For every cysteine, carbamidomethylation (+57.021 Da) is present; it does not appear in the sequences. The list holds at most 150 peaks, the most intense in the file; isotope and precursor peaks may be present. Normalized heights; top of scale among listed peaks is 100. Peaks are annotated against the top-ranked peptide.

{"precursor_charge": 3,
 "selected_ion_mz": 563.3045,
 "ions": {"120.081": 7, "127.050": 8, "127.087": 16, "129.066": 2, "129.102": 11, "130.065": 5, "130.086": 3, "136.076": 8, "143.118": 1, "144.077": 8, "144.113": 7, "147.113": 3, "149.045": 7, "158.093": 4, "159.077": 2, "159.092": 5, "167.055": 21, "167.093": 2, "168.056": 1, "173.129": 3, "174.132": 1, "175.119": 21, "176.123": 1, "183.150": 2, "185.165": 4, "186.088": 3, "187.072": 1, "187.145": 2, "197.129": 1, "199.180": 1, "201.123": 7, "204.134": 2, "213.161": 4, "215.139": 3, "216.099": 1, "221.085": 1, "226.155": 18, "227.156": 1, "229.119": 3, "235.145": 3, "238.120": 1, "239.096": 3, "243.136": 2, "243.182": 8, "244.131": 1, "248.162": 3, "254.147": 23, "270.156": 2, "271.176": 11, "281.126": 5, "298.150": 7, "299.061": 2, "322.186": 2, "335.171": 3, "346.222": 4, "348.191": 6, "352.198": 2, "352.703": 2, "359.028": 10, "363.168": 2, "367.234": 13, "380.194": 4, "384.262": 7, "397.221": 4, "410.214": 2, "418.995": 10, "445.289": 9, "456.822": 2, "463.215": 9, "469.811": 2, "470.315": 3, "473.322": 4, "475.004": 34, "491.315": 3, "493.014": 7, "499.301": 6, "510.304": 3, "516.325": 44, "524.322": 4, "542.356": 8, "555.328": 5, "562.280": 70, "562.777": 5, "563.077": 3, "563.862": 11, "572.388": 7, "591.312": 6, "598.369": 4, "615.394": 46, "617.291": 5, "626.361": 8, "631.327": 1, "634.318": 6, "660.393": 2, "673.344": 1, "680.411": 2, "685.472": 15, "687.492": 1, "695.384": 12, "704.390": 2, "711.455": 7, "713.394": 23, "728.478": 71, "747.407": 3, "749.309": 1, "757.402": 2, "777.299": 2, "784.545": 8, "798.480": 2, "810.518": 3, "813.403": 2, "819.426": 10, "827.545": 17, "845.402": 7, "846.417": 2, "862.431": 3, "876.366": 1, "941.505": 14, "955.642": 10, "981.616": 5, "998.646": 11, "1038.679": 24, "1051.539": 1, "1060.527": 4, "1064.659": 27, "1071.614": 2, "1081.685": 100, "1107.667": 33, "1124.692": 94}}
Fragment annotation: 127.087 = b2-NH3++, 129.102 = y1-H2O, 130.086 = y1-NH3, 147.113 = y1, 204.134 = y2, 348.191 = y4, 463.215 = y5, 555.328 = b5, 598.369 = a6, 617.291 = y6-NH3, 626.361 = b6, 634.318 = y6, 695.384 = b7-H2O, 713.394 = b7, 747.407 = y7, 845.402 = y8-NH3, 862.431 = y8, 941.505 = b9
Peptide call: LRGEVASIDIK[+43.0058]DGSGK
Estimated confidence: about even, 40%
Neutral mass: 1686.892 Da

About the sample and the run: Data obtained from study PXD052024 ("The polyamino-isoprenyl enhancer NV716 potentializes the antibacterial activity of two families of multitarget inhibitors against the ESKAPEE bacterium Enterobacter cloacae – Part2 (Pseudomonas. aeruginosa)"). Species of origin: Pseudomonas aeruginosa BWHPSA046. Sample details: strain: PAO1; material: total cell lysate; extract: streptavidin enrichment of desthiobiotin-clicked proteins. The digestion used trypsin. Tandem mass spectra were obtained on Q Exactive Plus. Fragment m/z values are singly charged equivalents where a charge could be assigned, and as recorded otherwise.